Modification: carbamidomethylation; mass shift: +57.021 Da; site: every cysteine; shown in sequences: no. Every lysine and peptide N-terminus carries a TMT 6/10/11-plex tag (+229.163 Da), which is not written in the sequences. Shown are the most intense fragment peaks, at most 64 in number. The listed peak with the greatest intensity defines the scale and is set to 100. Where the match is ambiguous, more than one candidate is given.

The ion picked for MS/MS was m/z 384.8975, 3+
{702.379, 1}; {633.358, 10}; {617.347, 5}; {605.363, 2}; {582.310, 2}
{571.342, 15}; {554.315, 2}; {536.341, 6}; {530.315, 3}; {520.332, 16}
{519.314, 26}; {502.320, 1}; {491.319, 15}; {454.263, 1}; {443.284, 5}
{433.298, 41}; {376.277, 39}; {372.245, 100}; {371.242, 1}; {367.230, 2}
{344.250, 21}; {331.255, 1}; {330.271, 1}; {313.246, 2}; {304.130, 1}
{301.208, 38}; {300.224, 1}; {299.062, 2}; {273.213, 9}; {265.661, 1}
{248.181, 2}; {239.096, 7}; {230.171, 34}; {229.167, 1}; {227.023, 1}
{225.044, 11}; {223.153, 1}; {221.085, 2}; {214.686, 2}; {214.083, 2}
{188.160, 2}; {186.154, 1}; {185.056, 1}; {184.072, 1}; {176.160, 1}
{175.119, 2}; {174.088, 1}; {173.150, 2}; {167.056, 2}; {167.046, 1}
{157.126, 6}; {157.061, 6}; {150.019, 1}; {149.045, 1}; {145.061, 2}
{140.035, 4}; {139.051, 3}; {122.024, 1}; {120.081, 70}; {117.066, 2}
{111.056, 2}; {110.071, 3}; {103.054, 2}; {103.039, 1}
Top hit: AAFNSGK
Confidence in the match: high
Calculated monoisotopic mass: 1151.6705 Da
Intensity explained: 78%
Backbone bonds with an ion: 6 of 6
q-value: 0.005
Protein: Glyceraldehyde-3-phosphate dehydrogenase (GAPDH, P04406)
Residues: 21-27
Protein's organism: Homo sapiens
Peaks accounted for:
m/z 117.066: internal SG-CO
m/z 120.081: immonium F
m/z 145.061: internal SG
m/z 230.171: cleaved tag
m/z 273.213: a(1)
m/z 301.208: b(1)
m/z 344.250: a(2)
m/z 372.245: b(2)
m/z 376.277: y(1)
m/z 433.298: y(2)
m/z 491.319: a(3)
m/z 502.320: y(3)-H2O
m/z 519.314: b(3)
m/z 520.332: y(3)
m/z 605.363: a(4)
m/z 617.347: y(4)-NH3
m/z 633.358: b(4)
m/z 702.379: b(5)-H2O

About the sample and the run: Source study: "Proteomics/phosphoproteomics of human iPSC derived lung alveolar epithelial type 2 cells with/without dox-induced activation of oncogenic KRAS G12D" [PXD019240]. The sample was prepared from Homo sapiens. Human iPSC-derived alveolar epithelial type 2 cells (iAEC2s) engineered with a doxycycline-inducible oncogenic KRAS G12D cassette were used to model the earliest events of lung adenocarcinoma initiation. Dox-exposed and vehicle-exposed cells were compared by TMT-labelled deep proteomics and phosphoproteomics; all eight samples were pooled in one TMT set, so every run holds both conditions. Conditions of this sample: strain: iPSC line with NKX2-1 GFP and SFTPC tdTomato reporters; material: iPSC-derived alveolar epithelial type 2 cells; genotype: doxycycline-inducible KRAS G12D in AAVS1; extract: whole proteome; tmt mix: doxycycline vs vehicle. Peptides were generated by digestion with trypsin. Spectra were acquired on Q Exactive HF-X. Note that fragments of known charge are reported as if singly charged.